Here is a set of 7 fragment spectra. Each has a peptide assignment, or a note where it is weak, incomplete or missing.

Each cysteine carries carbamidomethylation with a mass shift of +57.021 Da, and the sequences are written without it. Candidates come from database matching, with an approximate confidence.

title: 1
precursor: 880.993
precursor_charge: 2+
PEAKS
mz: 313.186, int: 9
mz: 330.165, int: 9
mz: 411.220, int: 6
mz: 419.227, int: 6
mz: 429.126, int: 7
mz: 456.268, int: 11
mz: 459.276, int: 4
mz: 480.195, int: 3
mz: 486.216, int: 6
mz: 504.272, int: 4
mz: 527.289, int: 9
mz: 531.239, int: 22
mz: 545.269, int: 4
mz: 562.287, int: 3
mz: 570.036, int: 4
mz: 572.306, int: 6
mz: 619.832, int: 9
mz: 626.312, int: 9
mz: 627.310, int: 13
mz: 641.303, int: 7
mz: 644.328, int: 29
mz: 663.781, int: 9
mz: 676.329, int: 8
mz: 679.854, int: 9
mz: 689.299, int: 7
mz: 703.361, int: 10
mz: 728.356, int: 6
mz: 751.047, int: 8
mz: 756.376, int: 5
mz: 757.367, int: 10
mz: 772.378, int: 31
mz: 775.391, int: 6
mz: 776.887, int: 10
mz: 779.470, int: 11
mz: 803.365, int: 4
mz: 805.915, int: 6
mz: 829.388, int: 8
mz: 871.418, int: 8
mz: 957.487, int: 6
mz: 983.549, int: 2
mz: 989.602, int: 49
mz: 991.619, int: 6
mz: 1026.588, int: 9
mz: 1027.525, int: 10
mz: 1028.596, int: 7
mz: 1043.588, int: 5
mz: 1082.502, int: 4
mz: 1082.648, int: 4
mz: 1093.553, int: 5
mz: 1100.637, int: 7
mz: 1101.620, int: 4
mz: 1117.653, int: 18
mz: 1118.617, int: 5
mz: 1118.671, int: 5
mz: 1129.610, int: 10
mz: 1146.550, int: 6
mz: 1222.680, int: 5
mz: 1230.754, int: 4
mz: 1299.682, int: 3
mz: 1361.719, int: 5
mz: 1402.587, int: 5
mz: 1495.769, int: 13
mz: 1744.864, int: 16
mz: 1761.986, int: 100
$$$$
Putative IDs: {"LSESNIQPIFAVTK(+86.04)K": "likely", "LSESNIQPIFAVTKK(+86.04)": "unlikely"}
Peak assignments, taking the likeliest candidate:
- b3, 330.165
- int FAVT, 419.227
- b5, 531.239
- b6-H2O, 626.312
- b6-NH3, 627.310
- b6, 644.328
- b7, 772.378
- y6, 779.470
- y8, 989.602
- y9-NH3, 1100.637
- y9, 1117.653
- b10, 1129.610
- y10, 1230.754
- b12, 1299.682

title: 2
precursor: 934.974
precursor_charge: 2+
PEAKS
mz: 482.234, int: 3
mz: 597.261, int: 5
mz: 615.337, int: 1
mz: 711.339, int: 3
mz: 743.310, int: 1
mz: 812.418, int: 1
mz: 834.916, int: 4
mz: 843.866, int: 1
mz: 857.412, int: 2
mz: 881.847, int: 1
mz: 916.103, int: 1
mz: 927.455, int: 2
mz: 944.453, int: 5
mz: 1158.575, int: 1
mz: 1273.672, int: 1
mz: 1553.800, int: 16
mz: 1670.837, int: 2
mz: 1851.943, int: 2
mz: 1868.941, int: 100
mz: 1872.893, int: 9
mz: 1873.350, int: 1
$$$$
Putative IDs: {"ISDPGLQK(+86.04)SFLDSGYR": "possible"}
Peak assignments:
- y4, 482.234
- y5, 597.261
- y14++, 834.916
- y7, 857.412
- y8, 944.453
- y9, 1158.575
- y13, 1553.800
- p, 1868.941

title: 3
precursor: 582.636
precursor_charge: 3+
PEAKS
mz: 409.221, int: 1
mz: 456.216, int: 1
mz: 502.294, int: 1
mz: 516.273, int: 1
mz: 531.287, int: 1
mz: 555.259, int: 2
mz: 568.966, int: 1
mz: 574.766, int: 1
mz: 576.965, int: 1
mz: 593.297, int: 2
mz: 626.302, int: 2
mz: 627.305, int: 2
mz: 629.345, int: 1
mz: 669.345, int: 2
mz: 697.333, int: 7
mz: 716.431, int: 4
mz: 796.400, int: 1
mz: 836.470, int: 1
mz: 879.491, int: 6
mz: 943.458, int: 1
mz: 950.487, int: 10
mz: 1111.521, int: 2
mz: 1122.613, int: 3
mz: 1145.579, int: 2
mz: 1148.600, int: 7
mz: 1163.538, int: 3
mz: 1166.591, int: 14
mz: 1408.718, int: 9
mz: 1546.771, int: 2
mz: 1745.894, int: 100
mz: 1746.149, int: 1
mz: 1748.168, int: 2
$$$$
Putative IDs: {"K(+72.02)HALLEADVAAHQDR": "probable"}
Peak assignments:
- b3, 409.221
- y8++, 456.216
- b9-H2O++, 516.273
- y4, 555.259
- p-NH3+++, 576.965
- y5, 626.302
- y12++, 669.345
- y6, 697.333
- y7, 796.400
- b8, 950.487
- y10, 1111.521
- y13, 1408.718
- p, 1745.894

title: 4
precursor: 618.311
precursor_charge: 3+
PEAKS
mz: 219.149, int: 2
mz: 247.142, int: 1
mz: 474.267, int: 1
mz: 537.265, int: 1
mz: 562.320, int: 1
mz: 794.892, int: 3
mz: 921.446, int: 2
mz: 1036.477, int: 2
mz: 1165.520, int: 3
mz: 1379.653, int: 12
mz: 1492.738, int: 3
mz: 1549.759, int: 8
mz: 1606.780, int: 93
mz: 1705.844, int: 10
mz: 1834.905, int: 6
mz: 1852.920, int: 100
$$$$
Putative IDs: {"FVGGIK(+86.04)EDTEEHHLR": "probable"}
Peak assignments:
- a2, 219.149
- b2, 247.142
- b5, 474.267
- y4, 562.320
- y13-H2O++, 794.892
- y7, 921.446
- y8, 1036.477
- y9, 1165.520
- y10, 1379.653
- y11, 1492.738
- y12, 1549.759
- y13, 1606.780
- y14, 1705.844
- p, 1852.920

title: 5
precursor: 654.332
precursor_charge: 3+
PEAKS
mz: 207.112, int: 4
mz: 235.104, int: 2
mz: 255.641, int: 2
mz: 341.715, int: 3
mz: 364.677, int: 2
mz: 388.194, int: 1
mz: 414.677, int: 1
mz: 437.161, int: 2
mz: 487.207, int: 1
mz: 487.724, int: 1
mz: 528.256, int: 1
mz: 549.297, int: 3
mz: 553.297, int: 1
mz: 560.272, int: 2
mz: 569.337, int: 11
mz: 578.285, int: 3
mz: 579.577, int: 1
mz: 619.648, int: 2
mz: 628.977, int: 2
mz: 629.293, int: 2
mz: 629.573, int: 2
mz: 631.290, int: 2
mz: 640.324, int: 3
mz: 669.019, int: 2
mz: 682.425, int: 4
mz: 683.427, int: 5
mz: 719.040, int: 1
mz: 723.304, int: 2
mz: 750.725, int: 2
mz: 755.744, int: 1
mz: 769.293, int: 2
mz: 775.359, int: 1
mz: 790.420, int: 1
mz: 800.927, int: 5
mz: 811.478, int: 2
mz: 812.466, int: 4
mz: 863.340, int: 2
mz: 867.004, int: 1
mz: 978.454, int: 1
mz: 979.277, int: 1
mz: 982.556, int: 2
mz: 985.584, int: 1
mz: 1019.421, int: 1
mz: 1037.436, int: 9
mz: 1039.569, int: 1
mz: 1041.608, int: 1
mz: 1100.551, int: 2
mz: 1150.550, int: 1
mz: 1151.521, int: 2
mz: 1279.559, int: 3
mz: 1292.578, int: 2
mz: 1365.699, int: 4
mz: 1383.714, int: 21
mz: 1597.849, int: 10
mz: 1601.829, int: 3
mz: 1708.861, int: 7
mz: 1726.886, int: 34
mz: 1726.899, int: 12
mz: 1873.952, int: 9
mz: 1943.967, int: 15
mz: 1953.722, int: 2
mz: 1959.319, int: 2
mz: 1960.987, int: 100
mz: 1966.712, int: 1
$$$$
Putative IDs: {"SFEK(+86.04)SQEDLEIALTHK": "probable"}
Peak assignments:
- a2, 207.112
- b2, 235.104
- y6++, 341.715
- b4-H2O, 560.272
- y5, 569.337
- b4, 578.285
- b10-H2O++, 631.290
- y11-NH3++, 640.324
- y6, 682.425
- b6-H2O, 775.359
- y13-H2O++, 790.420
- y7, 811.478
- b8-H2O, 1019.421
- b8, 1037.436
- y9, 1039.569
- b10, 1279.559
- y12-H2O, 1365.699
- y12, 1383.714
- y13, 1597.849
- y14-H2O, 1708.861
- y14, 1726.886
- y15, 1873.952
- p, 1960.987

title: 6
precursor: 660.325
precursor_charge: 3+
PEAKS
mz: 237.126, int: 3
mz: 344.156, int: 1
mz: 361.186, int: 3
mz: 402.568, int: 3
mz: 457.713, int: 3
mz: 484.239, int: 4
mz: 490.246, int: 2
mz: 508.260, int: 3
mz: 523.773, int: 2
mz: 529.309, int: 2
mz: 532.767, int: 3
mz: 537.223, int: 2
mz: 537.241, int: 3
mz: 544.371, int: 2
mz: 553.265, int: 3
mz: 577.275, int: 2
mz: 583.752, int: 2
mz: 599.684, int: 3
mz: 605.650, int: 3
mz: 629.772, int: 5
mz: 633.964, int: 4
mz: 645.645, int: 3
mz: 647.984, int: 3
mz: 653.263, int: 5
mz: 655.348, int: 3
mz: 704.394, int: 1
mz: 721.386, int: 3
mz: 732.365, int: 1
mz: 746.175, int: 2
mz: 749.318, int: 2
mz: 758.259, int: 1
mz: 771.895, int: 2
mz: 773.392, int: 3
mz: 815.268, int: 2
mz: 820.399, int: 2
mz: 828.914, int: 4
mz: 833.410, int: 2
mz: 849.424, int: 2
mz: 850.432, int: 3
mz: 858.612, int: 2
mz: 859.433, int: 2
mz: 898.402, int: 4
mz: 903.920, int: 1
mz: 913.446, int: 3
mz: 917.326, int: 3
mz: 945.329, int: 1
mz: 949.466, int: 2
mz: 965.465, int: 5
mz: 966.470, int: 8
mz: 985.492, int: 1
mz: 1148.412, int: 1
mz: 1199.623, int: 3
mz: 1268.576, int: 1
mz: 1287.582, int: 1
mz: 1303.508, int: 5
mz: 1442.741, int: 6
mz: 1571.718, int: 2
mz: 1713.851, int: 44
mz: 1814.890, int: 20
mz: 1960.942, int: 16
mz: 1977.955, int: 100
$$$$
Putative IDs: {"YTGNTYK(+86.04)VGDTYERPK as its M+1 isotope": "probable"}
Peak assignments:
- a2, 237.126
- b7++, 457.713
- y9-H2O++, 523.773
- y4, 529.309
- y9++, 532.767
- b5, 537.223
- y12++, 771.895
- y13-NH3++, 820.399
- y13++, 828.914
- y8, 965.465
- y8 iso1, 966.470
- b11-H2O, 1268.576
- y14, 1713.851
- y15, 1814.890
- p, 1977.955

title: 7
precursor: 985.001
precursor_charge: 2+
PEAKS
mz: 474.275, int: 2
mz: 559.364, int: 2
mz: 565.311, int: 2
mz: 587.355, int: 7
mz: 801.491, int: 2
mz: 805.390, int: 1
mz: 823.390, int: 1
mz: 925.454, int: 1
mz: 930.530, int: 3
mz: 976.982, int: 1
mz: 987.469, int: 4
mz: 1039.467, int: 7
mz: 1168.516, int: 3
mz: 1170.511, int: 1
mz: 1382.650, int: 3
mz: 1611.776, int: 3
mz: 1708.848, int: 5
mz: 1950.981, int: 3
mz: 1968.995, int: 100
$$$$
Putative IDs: {"IFVGGIK(+86.04)EDTEEYNLR": "probable"}
Peak assignments:
- b5, 474.275
- a6, 559.364
- y4, 565.311
- b6, 587.355
- b7, 801.491
- y13++, 805.390
- y6, 823.390
- b8, 930.530
- y8, 1039.467
- y9, 1168.516
- y10, 1382.650
- y14, 1708.848
- p, 1968.995

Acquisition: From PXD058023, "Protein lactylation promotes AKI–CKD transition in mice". Sample species: Mus musculus. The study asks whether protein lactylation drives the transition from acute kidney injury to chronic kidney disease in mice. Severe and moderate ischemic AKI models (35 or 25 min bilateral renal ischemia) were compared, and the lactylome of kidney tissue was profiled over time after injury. The proteins were cleaved with trypsin. Source instrument: timsTOF Pro. Multiply charged fragments may be listed at their singly charged m/z, since the data were charge-deconvoluted.